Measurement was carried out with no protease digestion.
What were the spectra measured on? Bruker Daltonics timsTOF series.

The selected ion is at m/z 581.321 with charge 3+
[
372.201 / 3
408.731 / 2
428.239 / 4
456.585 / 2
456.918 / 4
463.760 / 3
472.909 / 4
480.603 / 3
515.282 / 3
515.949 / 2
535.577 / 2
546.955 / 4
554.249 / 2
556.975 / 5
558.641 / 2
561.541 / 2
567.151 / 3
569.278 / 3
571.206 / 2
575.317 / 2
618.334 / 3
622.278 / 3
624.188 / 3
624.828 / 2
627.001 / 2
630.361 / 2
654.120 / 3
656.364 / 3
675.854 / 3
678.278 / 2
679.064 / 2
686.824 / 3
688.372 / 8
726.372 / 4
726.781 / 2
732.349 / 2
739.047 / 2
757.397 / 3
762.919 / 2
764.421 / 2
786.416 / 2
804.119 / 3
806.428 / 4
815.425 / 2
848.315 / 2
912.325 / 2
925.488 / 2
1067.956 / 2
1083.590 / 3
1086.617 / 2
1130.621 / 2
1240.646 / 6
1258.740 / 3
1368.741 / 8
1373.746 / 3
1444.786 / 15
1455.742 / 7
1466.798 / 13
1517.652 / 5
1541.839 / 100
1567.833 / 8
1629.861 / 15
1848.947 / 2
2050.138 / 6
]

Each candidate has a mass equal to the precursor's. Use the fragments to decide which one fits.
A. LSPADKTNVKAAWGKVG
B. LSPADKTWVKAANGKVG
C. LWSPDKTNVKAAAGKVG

Candidate A.

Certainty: 99%
Fragment ions: y7 (688.372), y8²⁺ (408.731), y10²⁺ (515.282), y11 (1130.621), y12 (1258.740), y13 (1373.746), y14 (1444.786), y15 (1541.839), b9²⁺ (463.760), b15 (1567.833), y15-NH3²⁺ (762.919), y16-NH3²⁺ (806.428), precursor-H2O³⁺ (575.317), internal WGK (372.201)